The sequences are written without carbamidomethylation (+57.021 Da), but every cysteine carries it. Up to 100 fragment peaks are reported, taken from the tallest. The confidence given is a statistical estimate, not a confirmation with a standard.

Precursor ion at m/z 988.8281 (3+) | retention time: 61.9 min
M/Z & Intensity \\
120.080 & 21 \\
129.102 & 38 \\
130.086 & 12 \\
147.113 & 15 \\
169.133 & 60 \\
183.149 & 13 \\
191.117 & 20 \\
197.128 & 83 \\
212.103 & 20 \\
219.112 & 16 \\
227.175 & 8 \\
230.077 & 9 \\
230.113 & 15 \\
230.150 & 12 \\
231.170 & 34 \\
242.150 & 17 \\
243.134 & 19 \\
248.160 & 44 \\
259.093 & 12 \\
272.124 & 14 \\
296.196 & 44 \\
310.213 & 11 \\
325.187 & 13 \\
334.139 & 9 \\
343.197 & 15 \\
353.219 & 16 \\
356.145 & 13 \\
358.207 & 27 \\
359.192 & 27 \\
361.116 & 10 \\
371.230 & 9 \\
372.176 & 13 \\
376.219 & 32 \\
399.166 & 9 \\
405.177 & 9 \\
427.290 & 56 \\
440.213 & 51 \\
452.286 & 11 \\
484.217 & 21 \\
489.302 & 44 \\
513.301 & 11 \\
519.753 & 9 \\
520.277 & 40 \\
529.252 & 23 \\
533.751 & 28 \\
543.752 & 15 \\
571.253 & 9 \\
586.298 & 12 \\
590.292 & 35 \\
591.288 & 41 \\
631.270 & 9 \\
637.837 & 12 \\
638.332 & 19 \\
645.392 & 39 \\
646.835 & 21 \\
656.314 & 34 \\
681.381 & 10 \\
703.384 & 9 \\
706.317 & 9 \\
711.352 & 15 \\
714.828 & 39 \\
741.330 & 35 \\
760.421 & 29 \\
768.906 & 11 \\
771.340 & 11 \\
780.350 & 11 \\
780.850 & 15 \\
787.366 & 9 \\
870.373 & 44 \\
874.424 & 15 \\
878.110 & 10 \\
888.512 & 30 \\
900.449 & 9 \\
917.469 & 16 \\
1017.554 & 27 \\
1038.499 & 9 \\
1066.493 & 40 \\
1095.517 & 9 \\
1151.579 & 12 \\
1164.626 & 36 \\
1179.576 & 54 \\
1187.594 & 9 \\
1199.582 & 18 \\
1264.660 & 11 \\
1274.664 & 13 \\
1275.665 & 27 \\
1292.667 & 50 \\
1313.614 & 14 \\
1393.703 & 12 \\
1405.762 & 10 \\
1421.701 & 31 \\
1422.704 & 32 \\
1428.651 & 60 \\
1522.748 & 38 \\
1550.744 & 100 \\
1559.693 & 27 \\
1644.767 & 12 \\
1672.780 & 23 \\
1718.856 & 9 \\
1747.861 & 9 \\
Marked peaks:
* 147.113 = y1
* 248.160 = y2
* 376.219 = y3
* 489.302 = y4
* 645.392 = y6
* 760.421 = y7
* 888.512 = y8
* 1017.554 = y9
* 1164.626 = y10
* 1405.762 = y12
* 703.384 = y12 2+
* 768.906 = y13 2+
* 1187.594 = y20 2+
* 219.112 = b2
* 334.139 = b3
* 591.288 = b5
* 874.424 = b7
* 543.752 = b9 2+
* 1199.582 = b10
* 1313.614 = b11
* 1428.651 = b12
* 714.828 = b12 2+
* 1559.693 = b13
* 780.350 = b13 2+
* 1672.780 = b14
* 129.102 = y1-H2O
* 130.086 = y1-NH3
* 230.150 = y2-H2O
* 358.207 = y3-H2O
* 359.192 = y3-NH3
* 1274.664 = y11-H2O
* 1275.665 = y11-NH3
* 637.837 = y11-H2O 2+
* 638.332 = y11-NH3 2+
* 1747.861 = y15-H2O
* 706.317 = b12-NH3 2+
* 771.340 = b13-H2O 2+
* 191.117 = a2
* 272.124 = int(DGV)
* 325.187 = int(PLN)
* 343.197 = int(IQT)
* 361.116 = int(NDM)
* 399.166 = int(PWD)
* 405.177 = int(QFE)
* 440.213 = int(DPLN)
* 571.253 = int(PLNDM)
* 120.080 = immonium F
* 780.850 = b13 2+ isotope
Putative IDs:
  FADTRPWDPLNDMIQFEKDGVIQTK [0.99]
Source protein: Oxysterol-binding protein-related protein 8 (OSBPL8, Q9BZF1)
Observed mass: 2963.462 Da
Order taken from the database: F1-A2, T4-R5, P6-W7, D8-P9, G20-V21

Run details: Biological source: Homo sapiens. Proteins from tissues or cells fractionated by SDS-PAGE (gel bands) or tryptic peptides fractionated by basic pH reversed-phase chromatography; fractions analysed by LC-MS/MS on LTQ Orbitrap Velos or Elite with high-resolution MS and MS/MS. Sample details: clinical group: histologically normal; time: fetal; material: testis; extract: basic reversed-phase peptide fractionation; method: basic reversed-phase fractionation, LTQ Orbitrap Elite; fraction: 22. Enzymatic digestion was performed using trypsin. Fragmentation mode: HCD.